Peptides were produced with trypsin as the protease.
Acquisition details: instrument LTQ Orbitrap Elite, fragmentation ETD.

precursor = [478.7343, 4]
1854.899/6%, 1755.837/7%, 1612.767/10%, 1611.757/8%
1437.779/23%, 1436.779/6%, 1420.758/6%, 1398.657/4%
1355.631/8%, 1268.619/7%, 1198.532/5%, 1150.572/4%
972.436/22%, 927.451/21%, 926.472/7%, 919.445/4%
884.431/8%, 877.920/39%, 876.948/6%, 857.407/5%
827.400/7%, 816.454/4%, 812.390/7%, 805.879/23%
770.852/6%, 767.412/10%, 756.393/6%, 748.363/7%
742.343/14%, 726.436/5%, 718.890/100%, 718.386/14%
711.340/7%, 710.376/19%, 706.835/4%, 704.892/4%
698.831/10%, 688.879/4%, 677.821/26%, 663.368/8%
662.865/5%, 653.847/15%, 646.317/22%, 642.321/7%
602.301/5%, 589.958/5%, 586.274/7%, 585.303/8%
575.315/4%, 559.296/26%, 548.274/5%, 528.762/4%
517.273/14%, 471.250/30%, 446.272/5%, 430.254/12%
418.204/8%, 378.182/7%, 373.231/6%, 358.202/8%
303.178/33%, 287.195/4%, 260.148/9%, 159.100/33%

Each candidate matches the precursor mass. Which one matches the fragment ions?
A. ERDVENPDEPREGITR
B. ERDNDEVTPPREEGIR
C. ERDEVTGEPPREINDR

A
Per candidate, the matched c and z ions number 23 for A, 6 for B and 9 for C.

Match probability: 99%
Peak assignments:
159.100 → z1+
260.148 → z2+
303.178 → c2+
358.202 → z6++
373.231 → z3+
418.204 → c3+
430.254 → z4+
446.272 → y4+
471.250 → z8++
517.273 → c4+
528.762 → z9++
559.296 → z5+
575.315 → y5+
646.317 → c5+
677.821 → c11++
698.831 → z12++
742.343 → c12++
748.363 → z13++
770.852 → c13++
805.879 → z14++
827.400 → c14++
857.407 → c7+
877.920 → c15++
972.436 → c8+
1198.532 → c10+
1268.619 → z11+H+
1611.757 → z14+H+
1612.767 → z14+H+ iso1